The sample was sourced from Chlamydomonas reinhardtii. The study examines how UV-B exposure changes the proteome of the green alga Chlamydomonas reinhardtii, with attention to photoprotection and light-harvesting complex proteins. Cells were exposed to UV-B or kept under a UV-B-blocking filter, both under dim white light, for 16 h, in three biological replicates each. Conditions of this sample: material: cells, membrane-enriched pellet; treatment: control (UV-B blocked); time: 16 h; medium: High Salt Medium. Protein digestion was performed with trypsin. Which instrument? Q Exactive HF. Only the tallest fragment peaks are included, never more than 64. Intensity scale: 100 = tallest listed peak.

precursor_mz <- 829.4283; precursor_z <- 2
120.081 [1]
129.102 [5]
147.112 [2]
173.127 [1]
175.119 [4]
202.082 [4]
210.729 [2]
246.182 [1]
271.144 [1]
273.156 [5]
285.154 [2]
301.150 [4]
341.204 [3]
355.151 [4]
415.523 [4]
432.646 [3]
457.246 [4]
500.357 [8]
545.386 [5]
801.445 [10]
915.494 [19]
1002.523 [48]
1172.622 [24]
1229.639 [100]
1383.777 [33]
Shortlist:
1. SGGVQGGLSNGEDIVIR: 0.99
PTMs: none
Calculated mass: 1656.8431 Da
Precursor error: -0.6 ppm
Explained intensity: 77%
Cleavages seen: 9 of 16
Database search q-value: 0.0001
Protein match: Chorismate synthase (CHLRE_03g145747v5, A0A2K3DVB7)
Location: 310-326
Species: Chlamydomonas reinhardtii
Order not fixed by the main ion series: S1-G3, G7-L8, G11-D13, I14-I16
Labelled peaks: 175.12 y1; 500.36 y4; 801.45 y7; 915.49 y8; 1002.52 y9; 1172.62 y11; 1229.64 y12; 202.08 b3; 301.15 b4; 273.16 a4; 285.15 internal GVQ